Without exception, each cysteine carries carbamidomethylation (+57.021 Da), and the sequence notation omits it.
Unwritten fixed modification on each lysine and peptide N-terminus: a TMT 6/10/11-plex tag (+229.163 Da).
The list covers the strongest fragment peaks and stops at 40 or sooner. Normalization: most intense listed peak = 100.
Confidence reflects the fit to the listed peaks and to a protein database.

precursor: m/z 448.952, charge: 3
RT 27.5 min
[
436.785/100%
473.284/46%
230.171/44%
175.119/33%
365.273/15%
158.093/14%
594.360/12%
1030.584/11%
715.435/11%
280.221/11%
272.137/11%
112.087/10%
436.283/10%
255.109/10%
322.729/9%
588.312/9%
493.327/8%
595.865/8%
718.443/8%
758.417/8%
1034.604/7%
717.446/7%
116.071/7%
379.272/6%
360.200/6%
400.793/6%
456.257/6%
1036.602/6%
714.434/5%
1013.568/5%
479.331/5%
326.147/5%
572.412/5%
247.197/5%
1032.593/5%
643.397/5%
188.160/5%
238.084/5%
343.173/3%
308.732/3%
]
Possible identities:
1. KGIDLANR [99%]
Formula: C53[13C]8H107N15[15N]2O16; Monoisotopic mass: 1343.8291 Da; Matched intensity: 64%; Bond coverage: 6 of 7; Precursor neutral mass: 1343.834 Da; Stretches of unproven order: A6-N7
Fragment annotation:
- y1, 175.119
- y3, 360.200
- y4, 473.284
- y5, 588.312
- y7, 758.417
- b2(2+), 322.729
- b3(2+), 379.272
- b4(2+), 436.785
- b5(2+), 493.327
- y1-17, 158.093
- y2-17, 272.137
- y3-17, 343.173
- y4-17, 456.257
- Imm-R-17, 112.087
- tag ion, 230.171

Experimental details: Sample origin: Mus musculus. Sample conditions: material: skeletal muscle. The digesting enzyme was trypsin. What were the spectra measured on? Q Exactive HF.